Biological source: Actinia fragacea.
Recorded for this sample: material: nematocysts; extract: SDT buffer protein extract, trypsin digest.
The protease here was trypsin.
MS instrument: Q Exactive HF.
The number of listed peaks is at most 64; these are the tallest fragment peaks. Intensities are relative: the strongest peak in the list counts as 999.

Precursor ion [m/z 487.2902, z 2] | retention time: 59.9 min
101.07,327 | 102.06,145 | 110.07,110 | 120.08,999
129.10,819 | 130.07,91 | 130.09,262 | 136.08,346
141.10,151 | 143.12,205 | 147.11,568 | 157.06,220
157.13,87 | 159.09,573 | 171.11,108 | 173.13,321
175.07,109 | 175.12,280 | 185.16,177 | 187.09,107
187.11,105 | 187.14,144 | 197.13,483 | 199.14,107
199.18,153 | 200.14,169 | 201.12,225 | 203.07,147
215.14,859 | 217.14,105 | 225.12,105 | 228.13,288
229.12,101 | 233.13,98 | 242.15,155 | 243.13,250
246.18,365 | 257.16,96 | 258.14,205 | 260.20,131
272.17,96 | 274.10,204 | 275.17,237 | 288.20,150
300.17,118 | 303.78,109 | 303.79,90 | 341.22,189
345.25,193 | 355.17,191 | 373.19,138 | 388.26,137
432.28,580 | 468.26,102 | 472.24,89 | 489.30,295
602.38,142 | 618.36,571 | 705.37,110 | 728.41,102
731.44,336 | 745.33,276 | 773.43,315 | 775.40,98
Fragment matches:
m/z 147.11: y(1) +K
m/z 246.18: y(2) +V
m/z 345.25: y(3) +V
m/z 432.28: y(4) +S
m/z 618.36: y(5) +W
m/z 731.44: y(6) +L
m/z 243.13: b(2) +EL
m/z 129.10: y(1)-H2O
m/z 130.09: y(1)-NH3
m/z 225.12: b(2)-H2O
m/z 102.06: a(1)
m/z 215.14: a(2)
m/z 355.17: int(WSV-H2O)
m/z 373.19: int(WSV)
m/z 159.09: immonium W
Best candidate: ELLWSVVK - 99%
Mods: none | Molecular formula: C47H76N10O12 | Theoretical neutral mass: 972.5644 Da | Mass error: +1.5 ppm | Matched intensity: 39% | Cleavages seen: 6 of 7 | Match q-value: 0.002 | Measured neutral mass: 972.566 Da | Stretches of unproven order: E1-L2
Probable second peptide in the scan: SDALKDDIITLQK (3+), giving b(2) 203.07, b(3) 274.10, y(2) 275.17, y(3) 388.26, y(4) 489.30, y(5) 602.38, b(7) 745.33